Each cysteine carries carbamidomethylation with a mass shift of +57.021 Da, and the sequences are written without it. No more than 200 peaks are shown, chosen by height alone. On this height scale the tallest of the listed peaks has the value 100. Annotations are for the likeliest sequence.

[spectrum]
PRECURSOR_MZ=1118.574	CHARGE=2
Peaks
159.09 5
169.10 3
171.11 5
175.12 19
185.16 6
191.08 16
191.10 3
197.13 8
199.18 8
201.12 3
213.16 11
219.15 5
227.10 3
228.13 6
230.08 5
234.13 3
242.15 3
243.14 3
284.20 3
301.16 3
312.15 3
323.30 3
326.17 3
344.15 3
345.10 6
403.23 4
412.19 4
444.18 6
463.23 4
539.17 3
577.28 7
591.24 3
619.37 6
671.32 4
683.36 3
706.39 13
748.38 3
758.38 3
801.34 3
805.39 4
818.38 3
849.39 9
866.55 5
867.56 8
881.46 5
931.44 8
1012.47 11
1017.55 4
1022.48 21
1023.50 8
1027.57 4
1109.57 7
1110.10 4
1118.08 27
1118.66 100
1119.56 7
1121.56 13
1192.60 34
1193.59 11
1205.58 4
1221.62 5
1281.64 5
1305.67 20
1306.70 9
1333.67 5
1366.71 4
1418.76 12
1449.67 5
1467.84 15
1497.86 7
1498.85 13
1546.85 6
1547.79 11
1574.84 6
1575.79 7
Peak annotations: y11 (1192.60); y9 (1022.48); y12 (1305.67); y1 (175.12); y6 (706.39); y10 (1121.56); y13 (1418.76); b8 (931.44); parent-H2O^2+ (1109.57); int VNDD (444.18); y5 (619.37); y14 (1546.85); int NDD (345.10); a2 (219.15); b7 (818.38); int LAV (284.20); b5 (591.24); b7-NH3 (801.34)
Top hit: FVNDDVQLLAVSNDSPFSLR, 90%
Molecular formula: C99H154N26O33 | Explained intensity: 30% | Cleavages seen: 10 of 19 | From protein: Peroxiredoxin (SRIMR7_28275, A0ABY3Z6V8) | Location: 60-79 | Species: Streptomyces rimosus | Precursor neutral mass: 2235.133 Da | Residues whose order the peaks leave open: F1-D5, S12-D14, P16-L19

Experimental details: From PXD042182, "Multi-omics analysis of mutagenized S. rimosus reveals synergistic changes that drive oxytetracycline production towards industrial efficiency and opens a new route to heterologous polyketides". The sample is from Streptomyces rimosus subsp. rimosus. Conditions of this sample: material: cells. Enzyme used for proteolysis: trypsin. The peptides were measured on Q Exactive HF. Charge deconvolution was applied to those fragments whose charge was readable.